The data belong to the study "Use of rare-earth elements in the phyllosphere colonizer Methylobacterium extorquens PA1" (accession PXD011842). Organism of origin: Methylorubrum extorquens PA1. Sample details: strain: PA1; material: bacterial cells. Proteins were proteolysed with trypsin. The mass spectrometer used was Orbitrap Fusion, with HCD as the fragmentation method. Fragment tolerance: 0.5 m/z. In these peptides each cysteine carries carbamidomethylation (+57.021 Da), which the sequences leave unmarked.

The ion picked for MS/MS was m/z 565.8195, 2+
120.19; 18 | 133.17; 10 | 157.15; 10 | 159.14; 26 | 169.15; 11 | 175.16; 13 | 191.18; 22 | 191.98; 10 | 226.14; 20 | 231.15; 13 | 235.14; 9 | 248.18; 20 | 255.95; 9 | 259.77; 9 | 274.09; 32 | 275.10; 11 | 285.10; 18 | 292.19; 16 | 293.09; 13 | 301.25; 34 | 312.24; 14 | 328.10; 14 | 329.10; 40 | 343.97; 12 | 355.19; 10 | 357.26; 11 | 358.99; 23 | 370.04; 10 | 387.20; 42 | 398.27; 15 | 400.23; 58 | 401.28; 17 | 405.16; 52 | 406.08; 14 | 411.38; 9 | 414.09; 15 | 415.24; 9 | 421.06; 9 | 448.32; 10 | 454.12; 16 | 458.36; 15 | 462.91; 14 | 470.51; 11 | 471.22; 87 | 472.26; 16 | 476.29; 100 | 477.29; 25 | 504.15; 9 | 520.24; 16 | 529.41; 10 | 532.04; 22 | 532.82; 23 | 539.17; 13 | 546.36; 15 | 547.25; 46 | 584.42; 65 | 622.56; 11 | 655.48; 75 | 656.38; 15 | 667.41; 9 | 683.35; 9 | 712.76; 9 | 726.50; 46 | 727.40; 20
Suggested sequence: [Carbamyl]-FTLAALAAPGR (90%)
Modifications: carbamylation on the N-terminus | Elemental formula: C51H83N15O14 | Theoretical neutral mass: 1129.6244 Da | Precursor mass error: +0.0 ppm | Matched intensity: 61% | Bond coverage: 9 of 10 | Source protein: Valine--tRNA ligase (valS, A0AAX3WGP4) | Protein positions: 573-583 | Taxon: Methylorubrum extorquens | Residues whose order the peaks leave open: P9-G10
Explained peaks:
immonium F	120.19
y(1)-H2O	157.15
y(1)	175.16
b(1)	191.18
b(2)-H2O	274.09
b(2)	292.19
y(3)	329.10
b(3)-H2O	387.20
y(4)	400.23
y(4) M+1	401.28
b(3)	405.16
b(3) M+1	406.08
a(4)	448.32
b(4)-H2O	458.36
y(5)	471.22
y(5) M+1	472.26
b(4)	476.29
b(4) M+1	477.29
b(5)	547.25
y(6)	584.42
y(7)	655.48
y(7) M+1	656.38
y(8)	726.50
y(8) M+1	727.40